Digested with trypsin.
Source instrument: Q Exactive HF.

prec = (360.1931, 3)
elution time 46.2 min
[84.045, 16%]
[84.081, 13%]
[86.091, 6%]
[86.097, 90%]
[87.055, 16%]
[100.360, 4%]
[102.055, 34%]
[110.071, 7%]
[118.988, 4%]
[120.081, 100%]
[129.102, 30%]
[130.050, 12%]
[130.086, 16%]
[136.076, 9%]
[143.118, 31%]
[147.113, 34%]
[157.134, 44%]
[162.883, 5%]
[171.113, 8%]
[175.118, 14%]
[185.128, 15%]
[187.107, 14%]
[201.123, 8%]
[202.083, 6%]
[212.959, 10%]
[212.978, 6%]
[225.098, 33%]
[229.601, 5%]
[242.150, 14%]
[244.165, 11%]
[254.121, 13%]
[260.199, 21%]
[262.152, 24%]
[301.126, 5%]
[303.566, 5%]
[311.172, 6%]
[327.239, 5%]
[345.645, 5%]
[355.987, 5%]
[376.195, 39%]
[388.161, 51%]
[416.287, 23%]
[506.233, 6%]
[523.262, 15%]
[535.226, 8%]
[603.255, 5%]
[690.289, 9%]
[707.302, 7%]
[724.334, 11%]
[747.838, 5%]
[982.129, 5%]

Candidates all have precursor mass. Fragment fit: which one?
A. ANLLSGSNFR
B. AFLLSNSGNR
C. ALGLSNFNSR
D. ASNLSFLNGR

Chosen: C (ALGLSNFNSR). Per candidate, the matched b and y ions number 2 for A, 1 for B, 7 for C and 1 for D.

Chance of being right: 0.99
Assigned peaks: 86.097 L/I immonium, 87.055 N immonium, 120.081 F immonium, 143.118 internal LG-28, 157.134 a2, 171.113 internal LG, 175.118 y1, 185.128 b2, 201.123 internal LS, 202.083 internal SN, 242.150 b3, 262.152 y2, 376.195 y3, 506.233 y4-17, 523.262 y4, 707.302 y6-17, 724.334 y6